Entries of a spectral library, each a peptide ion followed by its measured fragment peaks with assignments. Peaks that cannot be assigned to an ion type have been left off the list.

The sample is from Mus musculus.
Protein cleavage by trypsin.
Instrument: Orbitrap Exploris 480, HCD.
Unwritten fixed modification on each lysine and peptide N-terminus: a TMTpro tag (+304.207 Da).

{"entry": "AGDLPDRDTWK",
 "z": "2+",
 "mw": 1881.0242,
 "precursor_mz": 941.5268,
 "peakList": [[305.215, 48, "tag ion"], [376.253, 41, "b1"], [451.322, 57, "y1"], [505.294, 20, "y5 2+"], [505.796, 21, "y5 2+ M+1"], [548.303, 100, "b3"], [637.404, 27, "y2"], [661.388, 30, "b4"], [667.876, 43, "y8 2+"], [738.451, 35, "y3"], [855.461, 17, "b6-H2O"], [873.469, 25, "b6"], [1009.581, 52, "y5"], [1144.597, 36, "b8"], [1145.601, 45, "b8 M+1"], [1221.662, 23, "y7"], [1334.746, 60, "y8"], [1432.734, 22, "y9-NH3"]]}
Certainty: confident, 99%

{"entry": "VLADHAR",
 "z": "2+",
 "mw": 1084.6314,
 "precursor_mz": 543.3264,
 "peakList": [[157.109, 4, "y1-H2O"], [158.093, 6, "y1-NH3"], [175.120, 44, "y1"], [229.131, 4, "y2-NH3"], [246.157, 10, "y2"], [305.215, 9, "tag ion"], [366.189, 13, "y3-NH3"], [376.290, 6, "a1"], [383.217, 100, "y3"], [404.285, 16, "b1"], [420.751, 6, "b5 2+"], [481.218, 5, "y4-NH3"], [517.368, 8, "b2"], [534.321, 4, "p-H2O 2+"], [534.813, 5, "p-NH3 2+"], [588.407, 4, "b3"], [682.366, 8, "y6"], [703.434, 40, "b4"]]}
Certainty: confident, 99%

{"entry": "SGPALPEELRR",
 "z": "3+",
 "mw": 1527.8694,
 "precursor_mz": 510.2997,
 "peakList": [[175.120, 88, "y1"], [222.657, 16, "y3 2+"], [226.120, 11, "internal GPA"], [287.179, 10, "y4 2+"], [356.146, 10, "internal PEE"], [392.248, 7, "b1"], [400.227, 55, "y6 2+"], [427.280, 8, "y3-NH3"], [444.307, 8, "y3"], [449.270, 65, "b2"], [540.813, 9, "y9 2+"], [556.322, 15, "y4-NH3"], [569.325, 7, "y10 2+"], [589.366, 39, "a4"], [617.360, 100, "b4"], [625.333, 26, "internal PEELR"], [684.378, 41, "y5-H2O"], [702.392, 9, "y5"], [730.447, 21, "b5"], [782.418, 43, "y6-NH3"], [799.447, 48, "y6"]]}
Certainty: confident, 99%

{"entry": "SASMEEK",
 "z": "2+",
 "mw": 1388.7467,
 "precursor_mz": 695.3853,
 "peakList": [[305.215, 54, "tag ion"], [451.321, 78, "y1"], [522.324, 33, "a3"], [550.317, 45, "b3"], [681.357, 45, "b4"], [810.401, 92, "b5"], [939.449, 100, "b6"], [998.515, 47, "y6"]]}
Certainty: probable, 95%

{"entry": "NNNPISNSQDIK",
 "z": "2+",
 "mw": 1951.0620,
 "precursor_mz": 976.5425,
 "peakList": [[305.216, 57, "tag ion"], [451.322, 76, "y1"], [533.303, 30, "b2"], [564.407, 83, "y2"], [619.352, 27, "a3"], [647.346, 100, "b3"], [807.495, 18, "y4"], [857.485, 37, "b5"], [894.527, 32, "y5"], [944.521, 18, "b6"], [945.520, 19, "b6 M+1"], [968.028, 33, "p-NH3 2+"], [1008.573, 15, "y6"], [1058.559, 19, "b7"], [1095.601, 33, "y7"], [1145.599, 19, "b8"], [1305.737, 51, "y9"], [1388.679, 25, "b10"]]}
Certainty: confident, 99%

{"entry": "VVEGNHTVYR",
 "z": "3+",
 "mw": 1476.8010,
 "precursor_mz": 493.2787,
 "peakList": [[136.076, 32, "Imm-Y"], [158.093, 16, "y1-NH3"], [173.129, 8, "internal TV-CO"], [175.120, 100, "y1"], [201.124, 9, "internal TV"], [229.120, 6, "internal VE"], [252.110, 8, "internal NH"], [305.216, 21, "tag ion"], [321.157, 17, "y2-NH3"], [329.179, 8, "y5-H2O 2+"], [338.184, 41, "y2"], [376.290, 14, "a1"], [404.285, 55, "b1"], [415.203, 16, "y7-NH3 2+"], [420.224, 8, "y3-NH3"], [437.253, 30, "y3"], [503.353, 44, "b2"], [538.301, 93, "y4"], [632.397, 14, "b3"], [675.361, 29, "y5"], [689.418, 21, "b4"], [775.467, 13, "a5"], [789.406, 10, "y6"], [803.461, 32, "b5"], [828.419, 14, "y7-H2O"], [846.426, 36, "y7"], [975.469, 26, "y8"], [1057.512, 11, "y9-NH3"], [1074.535, 42, "y9"]]}
Certainty: confident, 99%